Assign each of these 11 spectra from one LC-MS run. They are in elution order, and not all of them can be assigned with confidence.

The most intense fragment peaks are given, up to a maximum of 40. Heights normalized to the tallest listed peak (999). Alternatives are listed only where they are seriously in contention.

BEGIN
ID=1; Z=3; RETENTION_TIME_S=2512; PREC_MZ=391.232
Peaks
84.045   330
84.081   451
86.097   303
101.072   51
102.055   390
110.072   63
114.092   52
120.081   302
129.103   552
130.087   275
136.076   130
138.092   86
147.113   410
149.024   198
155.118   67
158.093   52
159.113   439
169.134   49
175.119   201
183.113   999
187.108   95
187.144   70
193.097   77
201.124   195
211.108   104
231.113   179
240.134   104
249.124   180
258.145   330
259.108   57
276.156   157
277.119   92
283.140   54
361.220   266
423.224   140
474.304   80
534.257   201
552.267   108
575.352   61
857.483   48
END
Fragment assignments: immonium K-NH3 at 84.08 | a2 at 159.11 | immonium Q-NH3 at 84.05 | immonium L/I at 86.10 | y3 at 361.22 | y1 at 175.12 | b2 at 187.11 | y4 at 474.30 | y5 at 575.35 | y1-NH3 at 158.09 | immonium Q at 101.07 | y8 at 857.48
Putative peptide: SVKPGQTISVR (confidence 95%)
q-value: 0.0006
Protein's organism: Staphylococcus aureus

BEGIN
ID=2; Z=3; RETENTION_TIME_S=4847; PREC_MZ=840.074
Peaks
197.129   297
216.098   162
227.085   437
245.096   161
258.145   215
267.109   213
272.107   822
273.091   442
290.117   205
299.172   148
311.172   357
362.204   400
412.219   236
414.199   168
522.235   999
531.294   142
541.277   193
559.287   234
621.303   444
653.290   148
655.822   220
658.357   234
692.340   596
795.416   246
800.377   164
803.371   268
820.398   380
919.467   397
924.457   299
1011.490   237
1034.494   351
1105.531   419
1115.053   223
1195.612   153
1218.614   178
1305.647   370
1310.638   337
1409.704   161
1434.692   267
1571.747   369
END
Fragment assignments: no ion series assigned
Putative peptide: no reliable match

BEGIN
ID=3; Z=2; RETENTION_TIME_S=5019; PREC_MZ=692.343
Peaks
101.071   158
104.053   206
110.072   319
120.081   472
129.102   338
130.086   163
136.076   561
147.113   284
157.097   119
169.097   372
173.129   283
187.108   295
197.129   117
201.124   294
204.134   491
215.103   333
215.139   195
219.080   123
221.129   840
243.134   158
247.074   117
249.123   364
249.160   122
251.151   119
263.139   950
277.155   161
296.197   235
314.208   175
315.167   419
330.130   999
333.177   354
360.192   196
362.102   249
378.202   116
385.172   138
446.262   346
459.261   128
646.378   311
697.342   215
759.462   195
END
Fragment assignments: b3 at 330.13 | immonium Y at 136.08 | y2 at 204.13 | y3-H2O at 315.17 | y3 at 333.18 | y4 at 446.26 | y1-H2O at 129.10 | b2 at 215.10 | y6 at 646.38 | a2 at 187.11 | int(TV) at 201.12 | y1 at 147.11 | int(TV-CO) at 173.13 | int(DDM) at 362.10 | int(ITV-H2O) at 296.20 | immonium M at 104.05 | int(YIT-H2O) at 360.19 | y7 at 759.46 | int(IT) at 215.14 | int(ITV) at 314.21 | y1-NH3 at 130.09 | int(YI) at 277.16 | int(IE) at 243.13 | int(DM-CO) at 219.08 | int(YI-CO) at 249.16 | int(DM) at 247.07 | int(IT-H2O) at 197.13 | int(YIT) at 378.20
Putative peptide: VDDMYITVIEGK picked at isotope +1 (confidence 90%)
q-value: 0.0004

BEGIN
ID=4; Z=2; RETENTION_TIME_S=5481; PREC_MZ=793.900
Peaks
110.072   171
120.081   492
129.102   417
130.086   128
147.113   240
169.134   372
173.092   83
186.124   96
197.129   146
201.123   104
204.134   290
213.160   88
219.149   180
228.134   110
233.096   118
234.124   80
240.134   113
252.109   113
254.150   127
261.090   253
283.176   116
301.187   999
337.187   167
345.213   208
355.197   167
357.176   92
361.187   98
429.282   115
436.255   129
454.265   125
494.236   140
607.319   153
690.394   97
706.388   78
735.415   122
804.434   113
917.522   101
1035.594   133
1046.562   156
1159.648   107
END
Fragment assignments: immonium F at 120.08 | y1-H2O at 129.10 | b2 at 261.09 | y1 at 147.11 | y3 at 345.21 | y1-NH3 at 130.09 | a2 at 233.10
Putative peptide: MEVTFFGTSAGLPTK picked at isotope +1 (confidence 25%); or NIGADLQTEQALADK (confidence 5%); or none of these (confidence 70%)

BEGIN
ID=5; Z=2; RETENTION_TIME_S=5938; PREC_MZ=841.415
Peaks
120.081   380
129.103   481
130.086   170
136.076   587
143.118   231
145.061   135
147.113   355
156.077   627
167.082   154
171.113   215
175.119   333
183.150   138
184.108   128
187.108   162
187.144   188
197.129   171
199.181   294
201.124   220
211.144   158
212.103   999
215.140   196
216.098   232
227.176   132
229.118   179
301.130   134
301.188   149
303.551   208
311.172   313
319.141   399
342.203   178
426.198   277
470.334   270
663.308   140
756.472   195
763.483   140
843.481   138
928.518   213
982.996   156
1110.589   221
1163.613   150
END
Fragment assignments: y1 at 156.08 | immonium Y at 136.08 | y2 at 319.14 | immonium F at 120.08 | int(PNV) at 311.17 | int(PNVD) at 426.20 | a2 at 143.12 | b2 at 171.11 | y6 at 663.31 | y2-H2O at 301.13
Putative peptide: GLIPNVDFYSASVYH (confidence 60%); or none of these (confidence 40%)

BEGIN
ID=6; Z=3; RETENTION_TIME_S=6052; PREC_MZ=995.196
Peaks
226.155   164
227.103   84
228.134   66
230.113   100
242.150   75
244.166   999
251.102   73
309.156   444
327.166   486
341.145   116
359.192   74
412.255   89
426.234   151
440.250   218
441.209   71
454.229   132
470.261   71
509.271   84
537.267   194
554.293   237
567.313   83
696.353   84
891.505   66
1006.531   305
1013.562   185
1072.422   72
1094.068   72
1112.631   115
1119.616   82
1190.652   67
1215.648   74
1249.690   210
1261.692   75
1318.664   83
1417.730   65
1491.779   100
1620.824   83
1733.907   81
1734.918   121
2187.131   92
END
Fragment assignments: y2 at 244.17 | b3 at 327.17 | b3-H2O at 309.16 | b5 at 554.29 | b4 at 440.25 | y11 at 1249.69 | b5-NH3 at 537.27 | y9 at 1013.56 | y2-H2O at 226.16 | int(LNPE) at 454.23 | int(NPE) at 341.15 | y10 at 1112.63 | int(TQ) at 230.11 | a4 at 412.26 | int(PE) at 227.10 | int(PEGGIL) at 567.31 | int(QL) at 242.15 | y3 at 359.19 | y23++ at 1215.65 | int(QLLD) at 470.26 | int(LN) at 228.13
Putative peptide: PTQLNPEGGILETEAAIHVSNVQLLDPK (confidence 90%)
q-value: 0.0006
Protein's organism: Staphylococcus aureus

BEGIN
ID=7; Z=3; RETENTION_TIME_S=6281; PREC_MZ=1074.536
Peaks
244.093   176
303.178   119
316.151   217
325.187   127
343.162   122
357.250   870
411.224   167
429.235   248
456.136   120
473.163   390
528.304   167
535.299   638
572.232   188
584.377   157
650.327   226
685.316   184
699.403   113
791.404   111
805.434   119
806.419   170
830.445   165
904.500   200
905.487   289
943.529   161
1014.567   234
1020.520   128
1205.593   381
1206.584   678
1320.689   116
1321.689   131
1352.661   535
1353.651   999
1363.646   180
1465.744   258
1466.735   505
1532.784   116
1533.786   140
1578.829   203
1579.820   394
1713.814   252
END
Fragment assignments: y3 at 357.25 | b4 at 429.24 | y10 at 1014.57 | int(VSE) at 316.15 | int(DAG) at 244.09 | b5 at 528.30 | b4-H2O at 411.22 | y8 at 830.45 | y9 at 943.53 | y6 at 584.38 | y15 13C at 1533.79 | int(AGVP) at 325.19 | int(DAGV) at 343.16 | y15 at 1532.78 | y7 at 699.40
Putative peptide: IVSEVLESN[+0.9840]GSSSQASIC[+57.0215]GSTLALMDAGVPIK (confidence 80%); or none of these (confidence 20%)

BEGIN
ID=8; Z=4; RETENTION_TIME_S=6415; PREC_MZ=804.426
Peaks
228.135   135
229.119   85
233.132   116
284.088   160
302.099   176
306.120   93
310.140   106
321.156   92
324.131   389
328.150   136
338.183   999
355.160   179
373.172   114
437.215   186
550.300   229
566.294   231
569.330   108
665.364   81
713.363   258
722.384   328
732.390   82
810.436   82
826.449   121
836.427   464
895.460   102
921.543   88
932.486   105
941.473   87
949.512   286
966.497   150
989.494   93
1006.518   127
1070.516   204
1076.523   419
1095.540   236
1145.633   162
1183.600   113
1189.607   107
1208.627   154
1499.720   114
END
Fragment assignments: y2 at 338.18 | y7 at 836.43 | b3 at 324.13 | y6 at 722.38 | y8 at 949.51 | b6 at 713.36 | y4 at 566.29 | b5 at 550.30 | b9 at 1070.52 | b4 at 437.22 | y10 at 1145.63 | int(PET) at 328.15 | int(IN) at 228.14 | b7 at 826.45 | b13 at 1499.72 | b10 at 1183.60 | int(PET-H2O) at 310.14 | y8-NH3 at 932.49 | b3-H2O at 306.12 | y2-NH3 at 321.16 | b8 at 941.47 | int(ID) at 229.12 | y5 at 665.36
Putative peptide: EGHILYIDEINMAKPETLPVLNGVLDYR picked at isotope +2 (confidence 98%)
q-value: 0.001
Protein's organism: Staphylococcus aureus

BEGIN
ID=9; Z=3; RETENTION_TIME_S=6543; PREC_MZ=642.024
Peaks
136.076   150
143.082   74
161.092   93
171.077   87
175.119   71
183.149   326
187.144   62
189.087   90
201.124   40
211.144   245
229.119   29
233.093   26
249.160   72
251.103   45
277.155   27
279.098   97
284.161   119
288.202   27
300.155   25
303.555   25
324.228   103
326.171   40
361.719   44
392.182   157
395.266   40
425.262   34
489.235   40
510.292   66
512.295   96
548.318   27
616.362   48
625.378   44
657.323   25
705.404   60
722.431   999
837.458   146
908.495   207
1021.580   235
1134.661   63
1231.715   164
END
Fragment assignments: y6 at 722.43 | int(LP-CO) at 183.15 | int(LP) at 211.14 | y9 at 1021.58 | y8 at 908.50 | y11 at 1231.72 | int(IYD) at 392.18 | immonium Y at 136.08 | y7 at 837.46 | b3-H2O at 284.16 | int(LPI) at 324.23 | int(YD) at 279.10 | y4 at 512.30 | a2 at 161.09 | b2 at 189.09 | b2-H2O at 171.08 | int(IY-CO) at 249.16 | y1 at 175.12 | int(PILAD) at 510.29 | y10 at 1134.66 | y6-NH3 at 705.40 | y11++ at 616.36 | int(YD-CO) at 251.10 | y5 at 625.38 | y6++ at 361.72 | int(LS) at 201.12 | int(YDLP) at 489.24 | int(DLP) at 326.17 | int(PILA) at 395.27 | y3 at 425.26 | int(DL) at 229.12 | int(PLSHL) at 548.32 | y2 at 288.20 | int(IY) at 277.16 | int(LAD) at 300.16
Putative peptide: STIYDLPILADPLSHLR (confidence 99%)
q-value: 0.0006
Protein's organism: Staphylococcus aureus

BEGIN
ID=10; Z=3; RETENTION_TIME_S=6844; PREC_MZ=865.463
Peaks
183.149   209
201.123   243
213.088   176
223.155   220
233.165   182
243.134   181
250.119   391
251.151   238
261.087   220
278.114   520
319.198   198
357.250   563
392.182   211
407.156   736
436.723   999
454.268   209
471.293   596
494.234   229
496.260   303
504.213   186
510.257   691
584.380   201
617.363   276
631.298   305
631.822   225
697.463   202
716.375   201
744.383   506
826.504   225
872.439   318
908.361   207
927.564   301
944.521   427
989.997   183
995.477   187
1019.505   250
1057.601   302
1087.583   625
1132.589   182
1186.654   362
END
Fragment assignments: b7++ at 436.72 | b8++ at 510.26 | b6 at 744.38 | y9 at 944.52 | y11-H2O at 1186.65 | b7 at 872.44 | b5 at 631.30 | y10 at 1057.60 | y6 at 617.36 | b8 at 1019.51 | y2-NH3 at 201.12 | b2 at 251.15 | b4 at 494.23 | a2 at 223.16 | y3 at 319.20 | b9 at 1132.59 | int(LE) at 243.13
Putative peptide: HLQDHIQFLEQFINNVNALTAK picked at isotope +1 (confidence 90%)
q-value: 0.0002

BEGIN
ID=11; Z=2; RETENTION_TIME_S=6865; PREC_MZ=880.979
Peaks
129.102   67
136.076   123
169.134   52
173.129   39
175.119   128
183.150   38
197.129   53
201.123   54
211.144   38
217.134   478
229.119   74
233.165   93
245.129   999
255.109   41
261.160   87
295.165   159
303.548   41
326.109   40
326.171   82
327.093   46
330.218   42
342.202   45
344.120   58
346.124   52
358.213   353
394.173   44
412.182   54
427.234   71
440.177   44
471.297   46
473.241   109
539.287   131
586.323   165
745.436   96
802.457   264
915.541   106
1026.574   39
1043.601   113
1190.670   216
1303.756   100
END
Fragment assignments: y8 at 802.46 | y11 at 1190.67 | y1 at 175.12 | y10 at 1043.60 | y9 at 915.54 | y12 at 1303.76 | y7 at 745.44 | b4 at 344.12 | b4-NH3 at 327.09 | int(DII) at 342.20 | b5-NH3 at 440.18 | b4-H2O at 326.11 | y10-NH3 at 1026.57
Putative peptide: GNGDIIFQIGPGLFGVR picked at isotope +1 (confidence 98%)
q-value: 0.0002

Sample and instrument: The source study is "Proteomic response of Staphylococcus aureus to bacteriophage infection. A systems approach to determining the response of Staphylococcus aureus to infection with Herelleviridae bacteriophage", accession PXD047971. Source organism: Staphylococcus aureus. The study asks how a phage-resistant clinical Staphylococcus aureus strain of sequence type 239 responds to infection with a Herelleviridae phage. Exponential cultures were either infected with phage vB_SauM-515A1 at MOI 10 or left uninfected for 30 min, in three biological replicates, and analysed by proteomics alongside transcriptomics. Conditions of this sample: strain: SA191REV (sequence type 239); material: cells; medium: LB. The protease here was trypsin. These spectra were measured on Q Exactive HF.